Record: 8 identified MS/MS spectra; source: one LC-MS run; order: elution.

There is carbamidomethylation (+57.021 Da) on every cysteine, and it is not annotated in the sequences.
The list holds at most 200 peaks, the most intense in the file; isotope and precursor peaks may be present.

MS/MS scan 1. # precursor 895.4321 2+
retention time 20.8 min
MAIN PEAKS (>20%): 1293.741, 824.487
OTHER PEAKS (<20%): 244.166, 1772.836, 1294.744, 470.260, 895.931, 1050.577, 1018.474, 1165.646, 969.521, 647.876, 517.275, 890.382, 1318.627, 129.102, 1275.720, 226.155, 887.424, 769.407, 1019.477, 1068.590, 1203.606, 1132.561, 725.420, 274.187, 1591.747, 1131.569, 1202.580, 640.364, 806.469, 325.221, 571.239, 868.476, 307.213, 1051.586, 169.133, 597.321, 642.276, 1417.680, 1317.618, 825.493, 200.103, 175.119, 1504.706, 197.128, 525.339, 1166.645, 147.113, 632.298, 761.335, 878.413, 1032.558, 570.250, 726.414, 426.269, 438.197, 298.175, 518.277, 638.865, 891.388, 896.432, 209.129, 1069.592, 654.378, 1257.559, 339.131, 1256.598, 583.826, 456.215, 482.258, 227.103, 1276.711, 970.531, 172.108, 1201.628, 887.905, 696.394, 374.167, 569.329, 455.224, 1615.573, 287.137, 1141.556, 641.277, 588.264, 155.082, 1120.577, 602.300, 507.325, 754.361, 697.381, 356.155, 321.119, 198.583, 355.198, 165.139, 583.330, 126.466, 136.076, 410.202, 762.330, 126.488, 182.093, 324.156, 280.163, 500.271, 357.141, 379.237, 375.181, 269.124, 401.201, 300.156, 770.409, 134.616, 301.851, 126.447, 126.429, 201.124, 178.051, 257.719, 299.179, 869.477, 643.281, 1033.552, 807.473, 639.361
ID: QASSVDAIKEEDGGEVR, 90%
PTMs: none; Theoretical neutral mass: 1788.8490 Da; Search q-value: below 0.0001; From protein: Linoleate diol synthase (SMACR_09193, A0A8S9A3N1)
Peak assignments: 175.12 is y1, 274.19 is y2, 517.28 is y5, 632.30 is y6, 761.34 is y7, 890.38 is y8, 1018.47 is y9, 1131.57 is y10, 1202.58 is y11, 1317.62 is y12, 200.10 is b2, 287.14 is b3, 374.17 is b4, 588.26 is b6, 182.09 is b2-H2O, 269.12 is b3-H2O, 356.16 is b4-H2O, 357.14 is b4-NH3, 455.22 is b5-H2O, 456.22 is b5-NH3, 570.25 is b6-H2O, 571.24 is b6-NH3, 641.28 is b7-H2O, 642.28 is b7-NH3, 754.36 is b8-H2O, 172.11 is a2, 518.28 is y5 M+1, 643.28 is b7-NH3 M+1, 891.39 is y8 M+1, 1019.48 is y9 M+1

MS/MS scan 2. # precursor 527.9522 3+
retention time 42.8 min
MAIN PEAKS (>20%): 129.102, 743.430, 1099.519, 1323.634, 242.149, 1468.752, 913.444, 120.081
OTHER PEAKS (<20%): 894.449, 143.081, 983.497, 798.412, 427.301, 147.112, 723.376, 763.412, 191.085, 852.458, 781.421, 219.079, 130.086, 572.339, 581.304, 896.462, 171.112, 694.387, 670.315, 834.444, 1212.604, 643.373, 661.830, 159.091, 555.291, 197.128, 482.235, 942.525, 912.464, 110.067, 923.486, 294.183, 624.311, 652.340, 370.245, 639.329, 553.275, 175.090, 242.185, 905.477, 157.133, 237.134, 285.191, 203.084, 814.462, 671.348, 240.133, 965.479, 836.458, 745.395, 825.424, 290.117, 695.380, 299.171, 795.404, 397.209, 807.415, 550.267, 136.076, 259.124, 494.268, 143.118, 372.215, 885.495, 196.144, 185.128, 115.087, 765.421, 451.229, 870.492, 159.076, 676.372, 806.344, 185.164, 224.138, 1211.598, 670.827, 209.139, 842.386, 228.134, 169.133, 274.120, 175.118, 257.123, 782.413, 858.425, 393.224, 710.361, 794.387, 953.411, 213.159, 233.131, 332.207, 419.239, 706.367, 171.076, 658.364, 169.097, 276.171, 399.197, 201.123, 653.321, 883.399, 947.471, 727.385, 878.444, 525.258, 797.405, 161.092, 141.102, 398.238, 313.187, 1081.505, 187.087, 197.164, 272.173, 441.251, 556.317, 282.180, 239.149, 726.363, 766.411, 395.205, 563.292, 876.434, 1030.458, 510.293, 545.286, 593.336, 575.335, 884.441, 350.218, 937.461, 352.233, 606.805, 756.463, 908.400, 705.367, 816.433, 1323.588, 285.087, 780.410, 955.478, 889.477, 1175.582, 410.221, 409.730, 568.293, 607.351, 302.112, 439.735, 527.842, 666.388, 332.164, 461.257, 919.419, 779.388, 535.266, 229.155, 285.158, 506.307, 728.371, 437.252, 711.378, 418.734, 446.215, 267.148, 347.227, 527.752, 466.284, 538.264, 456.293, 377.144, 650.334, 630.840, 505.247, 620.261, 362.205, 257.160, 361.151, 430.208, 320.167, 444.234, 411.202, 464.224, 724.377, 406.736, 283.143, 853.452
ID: IKQIWDKDNFFK, 99%
PTMs: none; Theoretical neutral mass: 1580.8351 Da; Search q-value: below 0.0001; From protein: FAD-binding PCMH-type domain-containing protein (SMACR_09130, A0A8S8ZHL6)
Peak assignments: 147.11 is y1, 294.18 is y2, 441.25 is y3, 555.29 is y4, 670.32 is y5, 798.41 is y6, 913.44 is y7, 1099.52 is y8, 550.27 is y8(2+), 1212.60 is y9, 606.81 is y9(2+), 670.83 is y10(2+), 1468.75 is y11, 242.19 is b2, 370.25 is b3, 129.10 is y1-H2O, 130.09 is y1-NH3, 276.17 is y2-H2O, 538.26 is y4-NH3, 780.41 is y6-H2O, 1081.51 is y8-H2O, 1323.63 is y10-NH3, 661.83 is y10-H2O(2+), 726.36 is y11-NH3(2+), 352.23 is b3-H2O, 377.14 is internal DNF, 430.21 is internal WDK, 120.08 is imm(F), 159.09 is imm(W)
Likely interfering peptide: LGAAPALDLSK, charge 2, m/z 528.31; its peaks: 171.11 is b2, 242.15 is b3, 313.19 is b4, 347.23 is y3, 575.34 is y5, 743.43 is y7, 814.46 is y8, 942.53 is y10

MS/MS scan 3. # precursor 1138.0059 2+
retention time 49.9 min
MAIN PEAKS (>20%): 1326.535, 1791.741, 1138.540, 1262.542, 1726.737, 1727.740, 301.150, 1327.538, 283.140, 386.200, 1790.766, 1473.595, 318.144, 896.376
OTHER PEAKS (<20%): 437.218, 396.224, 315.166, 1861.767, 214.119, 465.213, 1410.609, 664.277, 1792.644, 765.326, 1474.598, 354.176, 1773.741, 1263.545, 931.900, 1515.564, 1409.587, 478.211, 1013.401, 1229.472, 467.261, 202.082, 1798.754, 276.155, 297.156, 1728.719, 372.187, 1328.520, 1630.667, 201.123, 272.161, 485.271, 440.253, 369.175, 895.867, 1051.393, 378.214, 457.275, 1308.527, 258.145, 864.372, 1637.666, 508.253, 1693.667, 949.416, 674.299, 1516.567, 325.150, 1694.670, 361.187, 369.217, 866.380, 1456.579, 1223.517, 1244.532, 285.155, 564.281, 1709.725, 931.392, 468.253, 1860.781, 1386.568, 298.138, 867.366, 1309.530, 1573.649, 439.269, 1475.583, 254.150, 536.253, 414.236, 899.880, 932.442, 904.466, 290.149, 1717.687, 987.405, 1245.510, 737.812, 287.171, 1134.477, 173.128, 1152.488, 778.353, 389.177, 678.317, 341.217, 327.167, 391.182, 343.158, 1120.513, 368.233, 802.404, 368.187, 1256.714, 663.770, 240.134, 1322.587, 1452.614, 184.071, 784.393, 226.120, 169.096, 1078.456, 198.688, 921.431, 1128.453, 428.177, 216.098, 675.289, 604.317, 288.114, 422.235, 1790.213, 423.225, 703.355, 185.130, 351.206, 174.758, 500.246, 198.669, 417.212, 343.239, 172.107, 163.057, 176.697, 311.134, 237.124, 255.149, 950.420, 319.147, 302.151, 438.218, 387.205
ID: VNSIAPGYFPSEM(ox)TTGESDEK, 99%
PTMs: oxidation on M13; Theoretical neutral mass: 2273.9998 Da; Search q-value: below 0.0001; From protein: Uncharacterized protein (SMACR_08508, A0A8S8ZRS7)
Peak assignments: 276.16 is y2, 391.18 is y3, 478.21 is y4, 664.28 is y6, 765.33 is y7, 866.38 is y8, 1013.40 is y9, 1229.47 is y11, 1326.54 is y12, 663.77 is y12(2+), 1473.60 is y13, 1693.67 is y15, 1790.77 is y16, 895.87 is y16(2+), 1861.77 is y17, 931.39 is y17(2+), 214.12 is b2, 301.15 is b3, 414.24 is b4, 485.27 is b5, 802.40 is b8, 258.15 is y2-H2O, 1078.46 is y10-CH4SO, 1262.54 is y12-CH4SO, 1308.53 is y12-H2O, 1456.58 is y13-NH3, 1726.74 is y16-CH4SO, 1773.74 is y16-NH3, 283.14 is b3-H2O, 396.22 is b4-H2O, 467.26 is b5-H2O, 468.25 is b5-NH3, 784.39 is b8-H2O, 932.44 is b9-NH3, 457.28 is a5, 169.10 is internal AP, 173.13 is internal SI-CO, 184.07 is internal NS-H2O, 185.13 is internal IA, 201.12 is internal SI, 202.08 is internal NS, 226.12 is internal APG, 254.15 is internal SIA-H2O, 272.16 is internal SIA, 297.16 is internal NSI-H2O, 315.17 is internal NSI, 318.14 is internal PGY, 386.20 is internal NSIA, 465.21 is internal PGYF, 302.15 is b3 M+1, 319.15 is internal PGY M+1, 387.21 is internal NSIA M+1, 1263.55 is y12-CH4SO M+1, 1309.53 is y12-H2O M+1, 1327.54 is y12 M+1, 1474.60 is y13 M+1, 1694.67 is y15 M+1, 1727.74 is y16-CH4SO M+1

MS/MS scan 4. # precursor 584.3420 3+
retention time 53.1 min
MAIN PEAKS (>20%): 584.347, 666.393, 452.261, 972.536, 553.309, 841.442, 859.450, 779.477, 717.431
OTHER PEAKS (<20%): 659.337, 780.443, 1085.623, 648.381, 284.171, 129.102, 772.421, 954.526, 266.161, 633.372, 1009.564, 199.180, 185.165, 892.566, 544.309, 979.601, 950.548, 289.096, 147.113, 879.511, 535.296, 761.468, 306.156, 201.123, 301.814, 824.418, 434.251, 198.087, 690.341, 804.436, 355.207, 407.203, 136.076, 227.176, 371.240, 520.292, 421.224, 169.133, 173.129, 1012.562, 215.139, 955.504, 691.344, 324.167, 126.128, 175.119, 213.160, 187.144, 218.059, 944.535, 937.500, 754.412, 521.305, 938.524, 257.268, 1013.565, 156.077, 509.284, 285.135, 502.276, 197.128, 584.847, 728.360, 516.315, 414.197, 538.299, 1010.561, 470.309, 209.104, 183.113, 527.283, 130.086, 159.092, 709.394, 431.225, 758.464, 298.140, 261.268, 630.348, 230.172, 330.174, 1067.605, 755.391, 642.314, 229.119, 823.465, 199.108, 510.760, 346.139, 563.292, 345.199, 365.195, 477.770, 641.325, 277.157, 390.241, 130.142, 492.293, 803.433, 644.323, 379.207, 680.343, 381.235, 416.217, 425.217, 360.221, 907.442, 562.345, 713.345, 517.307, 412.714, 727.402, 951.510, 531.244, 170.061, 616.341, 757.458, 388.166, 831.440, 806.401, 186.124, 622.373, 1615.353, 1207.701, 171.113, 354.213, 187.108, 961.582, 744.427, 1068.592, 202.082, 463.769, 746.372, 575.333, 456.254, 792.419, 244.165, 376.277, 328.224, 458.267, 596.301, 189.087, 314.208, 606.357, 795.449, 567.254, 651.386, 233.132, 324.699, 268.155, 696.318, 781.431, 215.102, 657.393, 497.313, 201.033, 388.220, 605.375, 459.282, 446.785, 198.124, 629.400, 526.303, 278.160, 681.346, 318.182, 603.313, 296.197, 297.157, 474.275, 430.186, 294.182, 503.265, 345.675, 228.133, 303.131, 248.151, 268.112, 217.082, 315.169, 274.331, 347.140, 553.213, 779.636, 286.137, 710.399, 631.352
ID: KTSNIDLSLILTPAHK, 99%
PTMs: none; Theoretical neutral mass: 1749.9989 Da; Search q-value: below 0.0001; From protein: Glutamate synthase [NADH] (SMACR_02431, A0A8S8ZNE8)
Peak assignments: 147.11 is y1, 284.17 is y2, 355.21 is y3, 452.26 is y4, 553.31 is y5, 277.16 is y5(2+), 666.39 is y6, 779.48 is y7, 390.24 is y7(2+), 892.57 is y8, 446.79 is y8(2+), 979.60 is y9, 1207.70 is y11, 159.09 is b3(2+), 431.23 is b4, 544.31 is b5, 659.34 is b6, 330.17 is b6(2+), 772.42 is b7, 859.45 is b8, 972.54 is b9, 1085.62 is b10, 129.10 is y1-H2O, 130.09 is y1-NH3, 266.16 is y2-H2O, 434.25 is y4-H2O, 535.30 is y5-H2O, 268.16 is y5-H2O(2+), 648.38 is y6-H2O, 324.70 is y6-H2O(2+), 761.47 is y7-H2O, 381.24 is y7-H2O(2+), 961.58 is y9-H2O, 414.20 is b4-NH3, 526.30 is b5-H2O, 527.28 is b5-NH3, 641.33 is b6-H2O, 642.31 is b6-NH3, 754.41 is b7-H2O, 755.39 is b7-NH3, 841.44 is b8-H2O, 421.22 is b8-H2O(2+), 954.53 is b9-H2O, 955.50 is b9-NH3, 477.77 is b9-H2O(2+), 1067.61 is b10-H2O, 1068.59 is b10-NH3, 516.32 is a5, 744.43 is a7, 944.54 is a9, 171.11 is internal TP-CO, 173.13 is internal LS-CO, 183.11 is internal LS-H2O, 187.14 is internal LT-CO, 189.09 is internal TS, 197.13 is internal LT-H2O, 199.11 is internal TP, 199.18 is internal LI-CO, 201.12 is internal LS, 202.08 is internal SN, 209.10 is internal AH, 215.14 is internal LT, 227.18 is internal LI, 228.13 is internal NI, 229.12 is internal ID, 296.20 is internal LSL-H2O, 303.13 is internal TSN, 306.16 is internal PAH, 314.21 is internal LSL, 328.22 is internal ILT, 407.20 is internal TPAH, 416.22 is internal TSNI
Likely interfering peptide: GCAVFYVPVR, charge 2, m/z 584.30; its peaks: 175.12 is y1, 218.06 is b2, 289.10 is b3, 371.24 is y3, 388.17 is b4, 470.31 is y4, 633.37 is y5, 780.44 is y6, 879.51 is y7, 950.55 is y8

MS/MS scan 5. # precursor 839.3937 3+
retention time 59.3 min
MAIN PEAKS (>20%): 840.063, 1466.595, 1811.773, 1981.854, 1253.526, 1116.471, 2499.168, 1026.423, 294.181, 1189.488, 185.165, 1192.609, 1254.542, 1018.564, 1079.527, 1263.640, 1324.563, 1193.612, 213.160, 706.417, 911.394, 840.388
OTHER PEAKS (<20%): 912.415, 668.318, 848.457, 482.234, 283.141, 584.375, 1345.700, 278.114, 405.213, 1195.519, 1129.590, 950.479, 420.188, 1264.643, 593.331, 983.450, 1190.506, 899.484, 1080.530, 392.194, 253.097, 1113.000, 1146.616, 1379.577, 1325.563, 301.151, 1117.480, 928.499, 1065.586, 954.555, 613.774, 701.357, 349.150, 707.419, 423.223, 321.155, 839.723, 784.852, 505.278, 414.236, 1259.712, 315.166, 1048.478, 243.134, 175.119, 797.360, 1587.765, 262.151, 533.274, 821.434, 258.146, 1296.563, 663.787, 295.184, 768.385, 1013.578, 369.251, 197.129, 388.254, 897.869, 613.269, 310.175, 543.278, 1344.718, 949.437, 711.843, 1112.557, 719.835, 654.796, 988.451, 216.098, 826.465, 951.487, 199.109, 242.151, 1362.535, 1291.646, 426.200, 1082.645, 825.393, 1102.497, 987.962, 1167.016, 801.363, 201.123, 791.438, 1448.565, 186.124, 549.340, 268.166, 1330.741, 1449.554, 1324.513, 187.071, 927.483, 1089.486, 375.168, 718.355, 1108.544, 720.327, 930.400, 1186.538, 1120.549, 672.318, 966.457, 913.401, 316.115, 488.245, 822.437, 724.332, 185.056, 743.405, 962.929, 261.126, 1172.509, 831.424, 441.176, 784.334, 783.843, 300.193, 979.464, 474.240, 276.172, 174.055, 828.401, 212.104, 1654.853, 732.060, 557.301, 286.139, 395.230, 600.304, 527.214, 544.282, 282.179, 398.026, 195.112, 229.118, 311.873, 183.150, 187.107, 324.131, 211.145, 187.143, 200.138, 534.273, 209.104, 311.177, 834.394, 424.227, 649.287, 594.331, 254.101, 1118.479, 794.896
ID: KGEEVEEEGEHALEEDIGIEFK, 99%
PTMs: none; Theoretical neutral mass: 2515.1602 Da; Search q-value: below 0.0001; From protein: Protein-lysine N-methyltransferase EFM4 (EFM4, A0A8S8ZIY3)
Peak assignments: 294.18 is y2, 423.22 is y3, 593.33 is y5, 706.42 is y6, 821.43 is y7, 950.48 is y8, 1079.53 is y9, 1192.61 is y10, 1263.64 is y11, 186.12 is b2, 315.17 is b3, 543.28 is b5, 672.32 is b6, 801.36 is b7, 930.40 is b8, 1116.47 is b10, 1253.53 is b11, 1324.56 is b12, 783.84 is b14(2+), 276.17 is y2-H2O, 405.21 is y3-H2O, 426.20 is b4-H2O, 784.33 is b7-NH3, 1296.56 is a12, 286.14 is internal DIG, 316.12 is internal GEE, 324.13 is internal GEH, 295.18 is y2 M+1, 424.23 is y3 M+1, 544.28 is b5 M+1, 594.33 is y5 M+1, 707.42 is y6 M+1, 822.44 is y7 M+1, 951.49 is y8 M+1, 1080.53 is y9 M+1, 1117.48 is b10 M+1, 1118.48 is b10 M+2, 1193.61 is y10 M+1, 1264.64 is y11 M+1, 1325.56 is b12 M+1

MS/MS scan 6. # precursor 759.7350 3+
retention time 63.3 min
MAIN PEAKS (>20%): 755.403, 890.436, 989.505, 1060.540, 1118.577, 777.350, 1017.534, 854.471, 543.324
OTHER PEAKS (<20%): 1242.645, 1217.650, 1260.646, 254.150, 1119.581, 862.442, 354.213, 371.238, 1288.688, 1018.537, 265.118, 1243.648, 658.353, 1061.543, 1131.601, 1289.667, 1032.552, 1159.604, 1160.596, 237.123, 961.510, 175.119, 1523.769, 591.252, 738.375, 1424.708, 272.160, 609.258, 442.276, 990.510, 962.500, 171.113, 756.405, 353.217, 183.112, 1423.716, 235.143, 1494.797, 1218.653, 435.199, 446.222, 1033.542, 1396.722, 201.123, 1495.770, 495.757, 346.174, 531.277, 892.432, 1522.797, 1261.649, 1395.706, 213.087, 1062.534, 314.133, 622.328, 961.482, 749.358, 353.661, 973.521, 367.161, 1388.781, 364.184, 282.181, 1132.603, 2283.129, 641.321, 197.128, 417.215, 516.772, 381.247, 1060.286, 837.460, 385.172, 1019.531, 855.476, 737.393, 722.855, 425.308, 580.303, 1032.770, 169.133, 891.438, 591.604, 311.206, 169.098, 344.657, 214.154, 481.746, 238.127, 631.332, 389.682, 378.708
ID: RYDSSPALVAVTYVPDTAPVR, 99%
PTMs: none; Theoretical neutral mass: 2276.1801 Da; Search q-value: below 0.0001; From protein: Twinfilin (SMACR_05307, A0A8S8ZSN1)
Peak assignments: 175.12 is y1, 371.24 is y3, 442.28 is y4, 543.32 is y5, 658.35 is y6, 755.40 is y7, 854.47 is y8, 1017.53 is y9, 1118.58 is y10, 1217.65 is y11, 1288.69 is y12, 435.20 is b3, 609.26 is b5, 353.66 is b6(2+), 777.35 is b7, 890.44 is b8, 989.51 is b9, 1060.54 is b10, 1159.60 is b11, 580.30 is b11(2+), 1260.65 is b12, 1423.72 is b13, 1522.80 is b14, 354.21 is y3-NH3, 641.32 is y6-NH3, 737.39 is y7-H2O, 738.38 is y7-NH3, 591.25 is b5-H2O, 344.66 is b6-H2O(2+), 1242.65 is b12-H2O, 749.36 is a7, 862.44 is a8, 961.51 is a9, 1494.80 is a14, 169.10 is internal PA, 169.13 is internal VP-CO, 171.11 is internal VA, 183.11 is internal VT-H2O, 197.13 is internal VP, 201.12 is internal VT, 213.09 is internal PD, 237.12 is internal TY-CO, 254.15 is internal AVT-H2O, 265.12 is internal TY, 272.16 is internal AVT, 282.18 is internal PAL, 314.13 is internal PDT, 346.17 is internal VTY-H2O, 364.18 is internal VTY, 381.25 is internal PALV, 385.17 is internal PDTA, 238.13 is internal TY-CO M+1, 756.41 is y7 M+1, 855.48 is y8 M+1, 891.44 is b8 M+1, 990.51 is b9 M+1, 1018.54 is y9 M+1, 1061.54 is b10 M+1, 1119.58 is y10 M+1, 1218.65 is y11 M+1, 1243.65 is b12-H2O M+1, 1261.65 is b12 M+1, 1424.71 is b13 M+1

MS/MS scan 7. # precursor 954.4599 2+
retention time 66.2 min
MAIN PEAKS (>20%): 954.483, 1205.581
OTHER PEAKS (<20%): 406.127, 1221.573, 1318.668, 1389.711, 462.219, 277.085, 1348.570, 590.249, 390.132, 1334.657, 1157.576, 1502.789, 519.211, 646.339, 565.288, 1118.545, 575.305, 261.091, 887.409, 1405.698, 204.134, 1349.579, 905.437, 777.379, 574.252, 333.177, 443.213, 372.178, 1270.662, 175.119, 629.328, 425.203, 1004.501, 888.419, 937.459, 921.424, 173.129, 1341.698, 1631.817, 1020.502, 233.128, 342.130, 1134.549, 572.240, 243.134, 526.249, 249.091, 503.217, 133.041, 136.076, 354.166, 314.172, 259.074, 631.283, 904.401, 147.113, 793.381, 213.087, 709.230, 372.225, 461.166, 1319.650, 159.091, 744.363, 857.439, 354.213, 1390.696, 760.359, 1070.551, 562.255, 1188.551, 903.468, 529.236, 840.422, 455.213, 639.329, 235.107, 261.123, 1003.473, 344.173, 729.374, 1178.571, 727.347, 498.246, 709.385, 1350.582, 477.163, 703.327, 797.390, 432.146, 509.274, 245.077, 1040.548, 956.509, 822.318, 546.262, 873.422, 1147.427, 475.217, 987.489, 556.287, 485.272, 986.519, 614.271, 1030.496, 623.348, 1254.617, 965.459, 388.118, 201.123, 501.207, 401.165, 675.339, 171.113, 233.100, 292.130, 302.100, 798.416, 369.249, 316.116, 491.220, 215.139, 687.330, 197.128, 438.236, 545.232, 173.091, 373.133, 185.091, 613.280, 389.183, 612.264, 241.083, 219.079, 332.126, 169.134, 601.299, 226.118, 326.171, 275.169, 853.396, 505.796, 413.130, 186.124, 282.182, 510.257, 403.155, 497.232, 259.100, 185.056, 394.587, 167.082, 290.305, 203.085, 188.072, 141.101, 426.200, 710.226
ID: M(ox)EELAISNVQMAIEEGK, 99%
PTMs: oxidation on M1; Theoretical neutral mass: 1906.9016 Da; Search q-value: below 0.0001; From protein: Glyoxylate reductase (SMACR_03031, A0A8S8ZVV4)
Peak assignments: 147.11 is y1, 204.13 is y2, 333.18 is y3, 462.22 is y4, 575.31 is y5, 646.34 is y6, 777.38 is y7, 905.44 is y8, 1004.50 is y9, 1118.55 is y10, 1205.58 is y11, 1318.67 is y12, 1389.71 is y13, 1502.79 is y14, 1631.82 is y15, 277.09 is b2, 406.13 is b3, 519.21 is b4, 590.25 is b5, 703.33 is b6, 904.40 is b8, 1003.47 is b9, 186.12 is y2-H2O, 760.36 is y7-NH3, 987.49 is y9-NH3, 1188.55 is y11-NH3, 213.09 is b2-CH4SO, 259.07 is b2-H2O, 342.13 is b3-CH4SO, 388.12 is b3-H2O, 455.21 is b4-CH4SO, 501.21 is b4-H2O, 526.25 is b5-CH4SO, 572.24 is b5-H2O, 639.33 is b6-CH4SO, 249.09 is a2, 562.26 is a5, 675.34 is a6, 173.13 is internal IS-CO, 201.12 is internal IS, 203.09 is internal MA, 215.14 is internal EL-CO, 243.13 is internal EL, 314.17 is internal ELA, 316.12 is internal EEG, 354.17 is internal EEL-H2O, 372.18 is internal EEL, 443.21 is internal EELA

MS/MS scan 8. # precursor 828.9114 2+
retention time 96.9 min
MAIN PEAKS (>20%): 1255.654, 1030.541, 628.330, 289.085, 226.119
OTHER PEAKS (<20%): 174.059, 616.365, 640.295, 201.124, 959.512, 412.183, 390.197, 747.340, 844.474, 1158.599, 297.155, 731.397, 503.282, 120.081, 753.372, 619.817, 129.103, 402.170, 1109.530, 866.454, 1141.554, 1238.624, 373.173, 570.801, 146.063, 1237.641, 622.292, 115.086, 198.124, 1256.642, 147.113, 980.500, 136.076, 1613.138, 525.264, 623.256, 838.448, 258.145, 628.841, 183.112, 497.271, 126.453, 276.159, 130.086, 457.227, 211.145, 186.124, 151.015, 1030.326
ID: (ac)-MDIPQADLDLLNEK, 99%
PTMs: acetylation on the N-terminus; Theoretical neutral mass: 1655.8076 Da; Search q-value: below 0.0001; From protein: Mitochondrial import inner membrane translocase subunit (SMACR_07092, A0A8S8ZPA7)
Peak assignments: 147.11 is y1, 276.16 is y2, 390.20 is y3, 503.28 is y4, 616.37 is y5, 731.40 is y6, 844.47 is y7, 959.51 is y8, 1030.54 is y9, 1158.60 is y10, 1255.65 is y11, 628.33 is y11(2+), 174.06 is b1, 289.09 is b2, 402.17 is b3, 129.10 is y1-H2O, 130.09 is y1-NH3, 258.15 is y2-H2O, 373.17 is y3-NH3, 570.80 is y10-H2O(2+), 1237.64 is y11-H2O, 1238.62 is y11-NH3, 619.82 is y11-NH3(2+), 146.06 is a1, 198.12 is internal PQ-CO, 211.15 is internal IP, 226.12 is internal PQ, 297.16 is internal PQA, 412.18 is internal PQAD, 457.23 is internal DLDL, 525.26 is internal PQADL, 640.30 is internal PQADLD

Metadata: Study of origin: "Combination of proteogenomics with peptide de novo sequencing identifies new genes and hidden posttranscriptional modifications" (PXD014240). The biological material was derived from Sordaria macrospora. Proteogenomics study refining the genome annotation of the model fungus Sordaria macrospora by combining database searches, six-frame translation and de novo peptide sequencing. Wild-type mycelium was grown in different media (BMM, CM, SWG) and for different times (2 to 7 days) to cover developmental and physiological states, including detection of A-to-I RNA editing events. Recorded for this sample: strain: R19027 (wild type); genotype: wild type; genome: PRJNA391581; material: mycelium; time: 7 days; medium: BMM liquid medium; method: trypsin digestion, pH 8. Protease: trypsin.